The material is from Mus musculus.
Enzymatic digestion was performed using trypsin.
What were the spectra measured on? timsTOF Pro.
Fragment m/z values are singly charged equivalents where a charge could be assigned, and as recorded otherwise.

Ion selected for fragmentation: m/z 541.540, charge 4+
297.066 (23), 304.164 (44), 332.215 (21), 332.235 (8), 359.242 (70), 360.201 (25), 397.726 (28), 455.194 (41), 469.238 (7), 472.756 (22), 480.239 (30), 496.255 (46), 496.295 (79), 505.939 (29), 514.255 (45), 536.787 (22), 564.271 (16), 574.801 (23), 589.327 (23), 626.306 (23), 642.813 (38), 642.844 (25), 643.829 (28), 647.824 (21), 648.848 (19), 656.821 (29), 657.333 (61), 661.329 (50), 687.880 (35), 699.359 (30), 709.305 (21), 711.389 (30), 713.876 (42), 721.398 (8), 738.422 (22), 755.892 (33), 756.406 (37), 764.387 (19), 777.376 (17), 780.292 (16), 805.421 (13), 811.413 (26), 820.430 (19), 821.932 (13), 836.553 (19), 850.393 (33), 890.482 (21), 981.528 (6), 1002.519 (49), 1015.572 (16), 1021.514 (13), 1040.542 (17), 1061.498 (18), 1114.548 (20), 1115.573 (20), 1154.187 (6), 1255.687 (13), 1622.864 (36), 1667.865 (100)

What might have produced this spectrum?
- EVREFQGRFYLLEHAIR, 99%

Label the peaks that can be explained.
1667.865: b13; 496.295: y4; 359.242: y3; 661.329: b5; 1002.519: b8; 496.255: b4-H2O; 514.255: b4; 304.164: y5-H2O++; 687.880: y11++; 656.821: b10++; 738.422: y6; 647.824: b10-H2O++; 721.398: y6-NH3

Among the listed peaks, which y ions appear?
y3, y4, y6 and y11.